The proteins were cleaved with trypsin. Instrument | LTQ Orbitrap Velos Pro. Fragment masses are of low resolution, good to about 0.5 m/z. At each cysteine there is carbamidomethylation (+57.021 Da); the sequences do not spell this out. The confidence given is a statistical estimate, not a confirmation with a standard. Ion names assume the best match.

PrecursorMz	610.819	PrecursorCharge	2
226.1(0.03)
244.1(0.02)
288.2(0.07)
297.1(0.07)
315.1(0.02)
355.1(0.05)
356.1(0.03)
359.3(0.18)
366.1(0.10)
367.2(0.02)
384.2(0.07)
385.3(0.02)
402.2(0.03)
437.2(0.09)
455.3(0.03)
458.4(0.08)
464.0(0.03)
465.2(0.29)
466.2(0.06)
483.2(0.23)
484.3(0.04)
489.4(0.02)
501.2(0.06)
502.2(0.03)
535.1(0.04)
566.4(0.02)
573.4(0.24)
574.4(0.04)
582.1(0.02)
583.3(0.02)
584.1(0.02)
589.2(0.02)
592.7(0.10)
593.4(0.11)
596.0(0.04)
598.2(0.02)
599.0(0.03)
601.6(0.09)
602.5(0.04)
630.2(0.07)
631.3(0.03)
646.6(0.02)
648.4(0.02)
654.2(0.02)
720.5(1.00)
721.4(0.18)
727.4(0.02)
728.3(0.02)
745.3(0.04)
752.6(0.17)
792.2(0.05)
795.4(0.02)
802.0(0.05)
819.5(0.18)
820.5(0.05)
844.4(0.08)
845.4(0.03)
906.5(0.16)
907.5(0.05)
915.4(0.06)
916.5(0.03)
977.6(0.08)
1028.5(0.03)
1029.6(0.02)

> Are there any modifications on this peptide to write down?
No modification to report.

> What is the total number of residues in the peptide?
11 residues.

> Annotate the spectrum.
288.2 is y2+, 359.3 is y3+, 458.4 is y4+, 573.4 is y5+, 720.5 is y6+, 819.5 is y7+, 906.5 is y8+, 977.6 is y9+, 489.4 is y9++, 244.1 is b2+, 402.2 is b4+, 501.2 is b5+, 648.4 is b6+, 226.1 is b2-H2O+, 297.1 is b3-H2O+, 384.2 is b4-H2O+, 483.2 is b5-H2O+, 745.3 is b7-H2O+, 844.4 is b8-H2O+, 915.4 is b9-H2O+, 1028.5 is b10-H2O+, 601.6 is precursor-H2O++, 502.2 is b5+ isotope, 574.4 is y5+ isotope, 721.4 is y6+ isotope, 820.5 is y7+ isotope, 907.5 is y8+ isotope

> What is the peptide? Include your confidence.
1. ENASVFDVALR (99%)

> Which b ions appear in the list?
b2, b4, b5 and b6.

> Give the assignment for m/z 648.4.
m/z 648.4 is identified as b6+, representing the first 6 residues (ENASVF), charge 1+.

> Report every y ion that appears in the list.
y2, y3, y4, y5, y6, y7, y8 and y9.